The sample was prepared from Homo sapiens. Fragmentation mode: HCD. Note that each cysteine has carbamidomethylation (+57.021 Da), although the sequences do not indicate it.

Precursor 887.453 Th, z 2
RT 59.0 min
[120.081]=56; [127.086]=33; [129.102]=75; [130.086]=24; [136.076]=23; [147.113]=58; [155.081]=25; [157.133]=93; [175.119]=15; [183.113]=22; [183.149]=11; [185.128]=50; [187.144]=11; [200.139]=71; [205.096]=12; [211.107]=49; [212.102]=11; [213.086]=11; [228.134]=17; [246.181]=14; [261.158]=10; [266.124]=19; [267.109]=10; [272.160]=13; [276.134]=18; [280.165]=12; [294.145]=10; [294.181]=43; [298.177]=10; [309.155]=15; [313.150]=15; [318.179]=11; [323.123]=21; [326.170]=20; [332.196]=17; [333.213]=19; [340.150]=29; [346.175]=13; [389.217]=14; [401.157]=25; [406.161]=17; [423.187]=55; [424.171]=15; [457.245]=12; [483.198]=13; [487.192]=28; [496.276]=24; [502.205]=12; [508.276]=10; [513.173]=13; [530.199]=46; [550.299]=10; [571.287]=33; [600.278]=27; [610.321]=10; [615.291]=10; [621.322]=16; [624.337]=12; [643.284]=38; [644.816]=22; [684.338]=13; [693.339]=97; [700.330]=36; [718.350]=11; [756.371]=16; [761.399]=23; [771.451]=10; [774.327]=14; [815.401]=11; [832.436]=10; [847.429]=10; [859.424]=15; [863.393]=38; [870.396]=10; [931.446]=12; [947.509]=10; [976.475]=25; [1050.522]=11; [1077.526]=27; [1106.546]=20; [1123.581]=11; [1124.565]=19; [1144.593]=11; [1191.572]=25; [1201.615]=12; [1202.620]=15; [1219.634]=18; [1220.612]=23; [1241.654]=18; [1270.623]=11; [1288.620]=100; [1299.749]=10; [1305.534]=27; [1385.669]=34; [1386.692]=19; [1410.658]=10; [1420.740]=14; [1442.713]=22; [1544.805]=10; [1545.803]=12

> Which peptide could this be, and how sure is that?
1. AIFGPPNTLYEGGYFK: 0.90

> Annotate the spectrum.
- immonium F, 120.081
- y1-18, 129.102
- y1-17, 130.086
- immonium Y, 136.076
- y1, 147.113
- a2, 157.133
- b2, 185.128
- y2, 294.181
- PPN internal, 309.155
- PNT internal, 313.150
- IFG internal, 318.179
- b3, 332.196
- b4, 389.217
- y3, 457.245
- y5, 571.287
- y11^2, 644.816
- y12-18^2, 684.338
- y12^2, 693.339
- y6, 700.330
- y7, 863.393
- y8, 976.475
- y9, 1077.526
- y10, 1191.572
- y11, 1288.620
- y12, 1385.669

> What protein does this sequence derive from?
Ubiquitin-conjugating enzyme E2 R2 (UBE2R2, Q712K3), residues 44 to 59.